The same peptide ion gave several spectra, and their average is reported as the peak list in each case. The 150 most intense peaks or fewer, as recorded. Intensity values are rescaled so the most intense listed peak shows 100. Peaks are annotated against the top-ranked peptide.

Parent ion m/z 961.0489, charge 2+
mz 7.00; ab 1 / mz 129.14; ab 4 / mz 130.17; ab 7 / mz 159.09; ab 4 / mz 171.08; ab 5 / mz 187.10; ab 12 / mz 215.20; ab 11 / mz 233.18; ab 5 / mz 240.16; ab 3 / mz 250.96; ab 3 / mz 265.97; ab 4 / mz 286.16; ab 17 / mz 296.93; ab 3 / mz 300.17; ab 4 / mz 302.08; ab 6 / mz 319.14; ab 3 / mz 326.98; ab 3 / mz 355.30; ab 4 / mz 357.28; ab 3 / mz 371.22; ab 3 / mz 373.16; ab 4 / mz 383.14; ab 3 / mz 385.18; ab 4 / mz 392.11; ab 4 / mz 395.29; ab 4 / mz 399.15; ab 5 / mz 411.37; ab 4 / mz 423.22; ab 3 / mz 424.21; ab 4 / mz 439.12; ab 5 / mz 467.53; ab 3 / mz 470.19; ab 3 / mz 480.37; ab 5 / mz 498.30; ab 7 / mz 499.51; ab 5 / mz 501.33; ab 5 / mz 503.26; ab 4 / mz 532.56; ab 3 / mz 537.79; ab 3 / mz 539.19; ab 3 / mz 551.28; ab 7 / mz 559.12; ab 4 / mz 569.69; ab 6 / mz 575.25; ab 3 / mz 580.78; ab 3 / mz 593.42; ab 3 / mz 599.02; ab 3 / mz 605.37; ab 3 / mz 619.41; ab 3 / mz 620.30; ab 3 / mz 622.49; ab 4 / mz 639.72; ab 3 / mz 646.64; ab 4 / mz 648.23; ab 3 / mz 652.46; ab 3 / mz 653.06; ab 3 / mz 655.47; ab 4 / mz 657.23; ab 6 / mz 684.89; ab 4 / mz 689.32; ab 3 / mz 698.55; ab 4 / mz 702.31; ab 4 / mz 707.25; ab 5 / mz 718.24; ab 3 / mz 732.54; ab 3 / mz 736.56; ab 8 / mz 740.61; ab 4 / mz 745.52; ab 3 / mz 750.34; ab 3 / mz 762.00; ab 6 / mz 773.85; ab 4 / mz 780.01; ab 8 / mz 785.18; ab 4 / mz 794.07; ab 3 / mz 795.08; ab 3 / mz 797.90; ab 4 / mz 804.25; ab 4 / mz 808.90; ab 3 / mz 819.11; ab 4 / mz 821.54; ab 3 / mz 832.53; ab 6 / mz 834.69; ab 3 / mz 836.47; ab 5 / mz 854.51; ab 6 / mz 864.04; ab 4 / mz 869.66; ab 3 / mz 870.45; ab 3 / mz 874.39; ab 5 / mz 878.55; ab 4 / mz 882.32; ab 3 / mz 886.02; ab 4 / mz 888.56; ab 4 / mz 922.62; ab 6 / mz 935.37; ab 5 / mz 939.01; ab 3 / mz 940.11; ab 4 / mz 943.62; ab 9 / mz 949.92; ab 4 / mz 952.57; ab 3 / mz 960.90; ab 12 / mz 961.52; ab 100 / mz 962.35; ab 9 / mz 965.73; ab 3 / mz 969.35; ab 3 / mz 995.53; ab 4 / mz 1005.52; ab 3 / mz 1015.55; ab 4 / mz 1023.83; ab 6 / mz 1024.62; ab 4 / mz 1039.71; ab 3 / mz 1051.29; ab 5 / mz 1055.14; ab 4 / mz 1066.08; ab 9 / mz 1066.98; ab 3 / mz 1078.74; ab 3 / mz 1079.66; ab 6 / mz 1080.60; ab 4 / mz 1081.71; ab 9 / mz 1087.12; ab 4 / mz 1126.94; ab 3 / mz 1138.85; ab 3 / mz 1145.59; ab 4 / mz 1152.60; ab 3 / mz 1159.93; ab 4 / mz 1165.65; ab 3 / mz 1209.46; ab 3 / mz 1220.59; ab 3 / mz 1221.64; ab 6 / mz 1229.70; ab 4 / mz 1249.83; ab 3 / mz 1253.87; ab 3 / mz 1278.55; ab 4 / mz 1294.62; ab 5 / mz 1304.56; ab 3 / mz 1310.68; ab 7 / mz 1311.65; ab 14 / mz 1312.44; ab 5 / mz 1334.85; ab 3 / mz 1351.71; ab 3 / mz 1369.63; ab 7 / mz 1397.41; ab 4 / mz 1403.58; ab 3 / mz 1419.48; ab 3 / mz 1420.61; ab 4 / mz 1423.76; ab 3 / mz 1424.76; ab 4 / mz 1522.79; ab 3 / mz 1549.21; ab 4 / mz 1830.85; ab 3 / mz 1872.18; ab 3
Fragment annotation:
y3+ +LLK: 373.16
y4+ +Q: 501.33
y9+: 1015.55
y10+ +H: 1152.60
y12+ +GT: 1310.68
y13+ +I: 1423.76
y14+ +V: 1522.79
y14++: 762.00
b2+ +TI: 215.20
b3+ +A: 286.16
b4+ +I: 399.15
b5+ +V: 498.30
b12+: 1220.59
b14+ +AE: 1420.61
y1-H2O+: 129.14
y3-H2O+: 355.30
b5-H2O+: 480.37
b6-H2O+: 593.42
b9-H2O+: 888.56
a2+: 187.10
a4+: 371.22
immonium W: 159.09
What it could be:
  TIAIVIGTHGWAAEQLLK, 0.99
Mods: none
Share of listed intensity explained: 16%
Bonds covered: 10 of 17
Species: Escherichia coli
Stretches of unproven order: T1-I2, G7-T8, G10-A12, A13-E14, L16-K18

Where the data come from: Organism(s): Escherichia coli. Ion dissociation was performed by HCD. Fragment tolerance: 0.5 m/z.